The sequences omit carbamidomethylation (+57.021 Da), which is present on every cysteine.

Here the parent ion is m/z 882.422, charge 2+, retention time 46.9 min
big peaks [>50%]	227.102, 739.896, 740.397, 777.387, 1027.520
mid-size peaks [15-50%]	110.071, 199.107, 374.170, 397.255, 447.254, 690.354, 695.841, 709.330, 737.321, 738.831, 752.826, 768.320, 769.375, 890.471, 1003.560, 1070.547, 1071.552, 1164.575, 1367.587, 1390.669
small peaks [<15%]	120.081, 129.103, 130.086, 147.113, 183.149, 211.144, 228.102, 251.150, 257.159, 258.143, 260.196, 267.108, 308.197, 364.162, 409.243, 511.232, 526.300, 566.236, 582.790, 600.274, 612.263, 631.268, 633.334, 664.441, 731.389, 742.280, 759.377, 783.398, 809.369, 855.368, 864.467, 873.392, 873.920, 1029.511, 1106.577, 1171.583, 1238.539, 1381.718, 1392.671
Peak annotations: 1027.520 -> y(8) | 227.102 -> b(2) | 374.170 -> b(3) | 769.375 -> y(12)++ | 1390.669 -> y(11) | 695.841 -> y(11)++ | 737.321 -> b(6) | 752.826 -> b(12)++ | 110.071 -> immonium H | 199.107 -> a(2) | 1164.575 -> y(9) | 397.255 -> y(3) | 1367.587 -> b(11) | 709.330 -> a(6) | 260.196 -> y(2) | 364.162 -> internal-PEH | 147.113 -> y(1) | 809.369 -> b(13)++ | 511.232 -> internal-FPEH | 129.103 -> y(1)-H2O | 526.300 -> y(4) | 267.108 -> internal-EH | 130.086 -> y(1)-NH3 | 251.150 -> internal-HL | 631.268 -> internal-PFQEE | 783.398 -> y(6) | 582.790 -> y(9)++ | 1238.539 -> b(10) | 120.081 -> immonium F
Candidate peptides: {"PEFPEHPFQEEHLK": 0.99}
Formula: C82H114N20O24
Bonds covered: 9 of 13
Protein match: Insulin-degrading enzyme (IDE, P14735)
Position in protein: 286-299
Measured neutral mass: 1762.829 Da
Order taken from the database: P1-E2, P4-E5, P7-F8, Q9-E10

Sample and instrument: This sample is of Homo sapiens origin. Fragmentation was done with HCD.